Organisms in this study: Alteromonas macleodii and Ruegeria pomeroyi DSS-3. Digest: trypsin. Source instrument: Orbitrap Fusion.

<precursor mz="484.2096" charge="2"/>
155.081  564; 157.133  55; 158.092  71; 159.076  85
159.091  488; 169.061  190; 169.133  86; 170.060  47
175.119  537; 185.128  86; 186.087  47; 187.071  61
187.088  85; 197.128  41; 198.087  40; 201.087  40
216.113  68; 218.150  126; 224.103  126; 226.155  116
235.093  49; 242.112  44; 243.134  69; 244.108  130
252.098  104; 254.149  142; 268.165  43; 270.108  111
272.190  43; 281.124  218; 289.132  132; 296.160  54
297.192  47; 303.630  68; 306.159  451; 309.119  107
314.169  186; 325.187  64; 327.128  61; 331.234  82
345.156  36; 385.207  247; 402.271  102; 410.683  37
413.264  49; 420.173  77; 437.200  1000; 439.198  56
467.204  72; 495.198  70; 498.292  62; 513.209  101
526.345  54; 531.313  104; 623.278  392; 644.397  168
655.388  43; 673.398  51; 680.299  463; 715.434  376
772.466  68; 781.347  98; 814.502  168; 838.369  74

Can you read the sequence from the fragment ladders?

The precursor ion at m/z 484.2096 carries charge 2+, so its neutral mass is 966.405 Da.

y ions, from the C-terminus, starting at water plus a proton (19.018):
y1 175.119: +156.101 = R
y2 306.159: +131.040 = M
y3 437.200: +131.041 = M
y4 623.278: +186.078 = W
y5 680.299: +57.021 = G
y6 781.347: +101.048 = T
y7 838.369: +57.022 = G
Step from the last y ion to MH+: 129.04 = E

Peptide: EGTGWMMR | calculated mass: 966.405 Da.

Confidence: near certain
Fragment assignments:
m/z 175.119: y1
m/z 306.159: y2
m/z 437.200: y3
m/z 623.278: y4
m/z 680.299: y5
m/z 781.347: y6
m/z 838.369: y7
m/z 187.071: b2
m/z 158.092: y1-NH3
m/z 289.132: y2-NH3
m/z 420.173: y3-NH3
m/z 303.630: y4-NH3 2+
m/z 410.683: y7-H2O 2+
m/z 169.061: b2-H2O
m/z 270.108: b3-H2O
m/z 327.128: b4-H2O
m/z 513.209: b5-H2O
m/z 159.076: a2
m/z 216.113: int GW-CO
m/z 244.108: int GW
m/z 345.156: int TGW
m/z 159.091: imm(W)
Probable co-eluting peptide: GPVAIEAIAK, charge 2, m/z 484.79; its peaks: b2 155.081, y2 218.150, b3 254.149, b4 325.187, y3 331.234, y4 402.271, y5 531.313, y6 644.397, y7 715.434, y8 814.502